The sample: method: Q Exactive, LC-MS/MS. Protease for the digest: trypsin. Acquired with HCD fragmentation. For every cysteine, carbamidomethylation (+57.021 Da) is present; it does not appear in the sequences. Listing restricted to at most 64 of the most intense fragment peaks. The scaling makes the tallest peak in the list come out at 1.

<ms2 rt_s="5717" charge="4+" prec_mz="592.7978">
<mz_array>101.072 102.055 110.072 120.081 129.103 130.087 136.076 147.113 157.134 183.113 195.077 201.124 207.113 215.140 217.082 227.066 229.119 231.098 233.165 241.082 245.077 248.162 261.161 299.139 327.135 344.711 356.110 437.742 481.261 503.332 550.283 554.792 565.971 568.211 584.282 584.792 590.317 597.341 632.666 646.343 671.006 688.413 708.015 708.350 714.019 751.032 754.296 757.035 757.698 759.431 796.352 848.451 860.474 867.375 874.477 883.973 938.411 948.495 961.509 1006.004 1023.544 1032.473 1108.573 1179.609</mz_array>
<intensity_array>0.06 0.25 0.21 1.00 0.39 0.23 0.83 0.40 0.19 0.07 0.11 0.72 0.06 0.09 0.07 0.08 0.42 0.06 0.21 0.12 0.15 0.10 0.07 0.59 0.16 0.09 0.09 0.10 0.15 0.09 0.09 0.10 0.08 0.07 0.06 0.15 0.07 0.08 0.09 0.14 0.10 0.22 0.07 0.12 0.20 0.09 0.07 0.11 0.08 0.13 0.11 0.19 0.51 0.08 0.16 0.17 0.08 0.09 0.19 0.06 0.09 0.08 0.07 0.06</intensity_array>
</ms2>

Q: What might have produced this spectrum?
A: VEEDEAGGRFVAFSGEGQSLRK 99%

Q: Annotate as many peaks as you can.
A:
147.113,y(1)
503.332,y(4)
688.413,y(6)
344.711,y(6)^2
874.477,y(8)
437.742,y(8)^2
961.509,y(9)
481.261,y(9)^2
1108.573,y(10)
554.792,y(10)^2
1179.609,y(11)
590.317,y(11)^2
848.451,y(16)^2
565.971,y(16)^3
883.973,y(17)^2
948.495,y(18)^2
632.666,y(18)^3
1006.004,y(19)^2
671.006,y(19)^3
714.019,y(20)^3
757.035,y(21)^3
229.119,b(2)
129.103,y(1)-18
130.087,y(1)-17
201.124,a(2)
217.082,internal ED-28
227.066,internal ED-18
245.077,internal ED
101.072,Imm-Q
102.055,Imm-E
120.081,Imm-F

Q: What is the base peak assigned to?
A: At m/z 120.081 the ion is Imm-F, which denotes the immonium ion of phenylalanine.

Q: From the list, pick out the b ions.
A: b2.